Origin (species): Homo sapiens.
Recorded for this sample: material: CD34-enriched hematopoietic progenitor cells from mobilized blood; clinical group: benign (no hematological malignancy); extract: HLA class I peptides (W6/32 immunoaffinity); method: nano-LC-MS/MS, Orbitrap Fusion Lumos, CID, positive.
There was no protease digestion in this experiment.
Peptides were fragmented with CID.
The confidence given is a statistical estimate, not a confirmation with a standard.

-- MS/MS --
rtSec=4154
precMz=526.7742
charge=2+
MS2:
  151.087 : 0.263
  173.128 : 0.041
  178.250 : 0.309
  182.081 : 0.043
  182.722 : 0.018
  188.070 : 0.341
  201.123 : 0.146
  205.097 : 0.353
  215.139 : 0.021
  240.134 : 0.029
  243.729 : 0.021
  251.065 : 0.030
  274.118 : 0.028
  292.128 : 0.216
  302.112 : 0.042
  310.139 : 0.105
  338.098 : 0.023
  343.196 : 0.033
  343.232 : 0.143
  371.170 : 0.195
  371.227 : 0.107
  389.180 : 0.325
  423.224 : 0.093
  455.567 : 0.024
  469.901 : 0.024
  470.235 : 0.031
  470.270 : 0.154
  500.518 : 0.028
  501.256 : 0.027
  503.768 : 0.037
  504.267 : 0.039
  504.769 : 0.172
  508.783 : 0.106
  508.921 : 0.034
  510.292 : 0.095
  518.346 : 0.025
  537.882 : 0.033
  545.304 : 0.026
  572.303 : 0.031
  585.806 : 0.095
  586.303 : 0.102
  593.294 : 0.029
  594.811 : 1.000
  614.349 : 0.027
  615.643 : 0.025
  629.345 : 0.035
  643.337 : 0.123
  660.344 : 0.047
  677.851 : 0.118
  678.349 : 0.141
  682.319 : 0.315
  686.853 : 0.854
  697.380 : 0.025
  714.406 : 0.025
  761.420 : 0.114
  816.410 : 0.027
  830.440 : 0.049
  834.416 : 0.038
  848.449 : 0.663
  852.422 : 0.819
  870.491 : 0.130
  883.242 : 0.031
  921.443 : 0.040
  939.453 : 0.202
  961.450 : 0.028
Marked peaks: 205.097: y1 +W, 292.128: y2 +S, 682.319: y5 +KDF, 852.422: y7 +GI, 939.453: y8 +S, 470.235: y8^2+, 201.123: b2 +IS, 371.227: b4 +GI, 614.349: b6 +KD, 761.420: b7 +F, 848.449: b8 +S, 274.118: y2-18, 834.416: y7-18, 921.443: y8-18, 240.134: b3-18, 830.440: b8-18, 173.128: a2, 343.232: a4
Matches: {"ISGIKDFSW": "secure"}
Modified residues: none
Monoisotopic mass: 1051.5338 Da
Precursor mass error: +0.0 ppm
Explained intensity: 38%
Bonds covered: 6 of 8
From protein: Eukaryotic translation initiation factor 3 subunit B (EIF3B, P55884)
Organism: Homo sapiens
Observed mass: 1051.534 Da
Order not fixed by the main ion series: G3-I4, K5-D6